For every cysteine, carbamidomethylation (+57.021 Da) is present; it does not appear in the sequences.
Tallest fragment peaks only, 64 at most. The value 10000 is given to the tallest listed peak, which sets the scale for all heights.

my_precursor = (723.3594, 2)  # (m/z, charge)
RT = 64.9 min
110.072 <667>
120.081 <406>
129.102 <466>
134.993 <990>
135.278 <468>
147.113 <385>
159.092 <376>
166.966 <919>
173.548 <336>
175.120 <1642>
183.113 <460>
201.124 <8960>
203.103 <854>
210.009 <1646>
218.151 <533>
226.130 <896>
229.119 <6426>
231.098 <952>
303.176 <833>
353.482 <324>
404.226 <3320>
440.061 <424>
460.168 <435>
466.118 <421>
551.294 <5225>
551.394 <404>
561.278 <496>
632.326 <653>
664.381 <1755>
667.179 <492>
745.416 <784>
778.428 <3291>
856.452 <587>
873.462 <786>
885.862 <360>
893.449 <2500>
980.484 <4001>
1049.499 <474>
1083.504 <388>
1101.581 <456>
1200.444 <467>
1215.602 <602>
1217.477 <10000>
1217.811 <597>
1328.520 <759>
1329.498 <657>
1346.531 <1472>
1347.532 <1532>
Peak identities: 147.113 y1 | 218.151 y2 | 632.326 y6 | 745.416 y7 | 873.462 y8 | 1101.581 y10 | 551.294 y10²⁺ | 231.098 b2 | 460.168 b4 | 129.102 y1-H2O | 201.124 y2-NH3 | 856.452 y8-NH3 | 203.103 a2
Rank 1: TENDIQIALDDAK - 99%
Mods: none
Chemical formula: C60H100N16O25
Mass error: -0.2 ppm
Explained intensity: 29%
Bonds covered: 8 of 12
Source protein: Apolipoprotein B-100 (APOB, P04114)
Protein positions: 2152-2164
Organism: Homo sapiens
Neutral mass: 1444.704 Da
Order not shown by the fragments: T1-E2, A8-D11

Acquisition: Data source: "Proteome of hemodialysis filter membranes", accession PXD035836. Taxon: Homo sapiens. Protease for the digest: trypsin. Spectra were acquired by HCD fragmentation.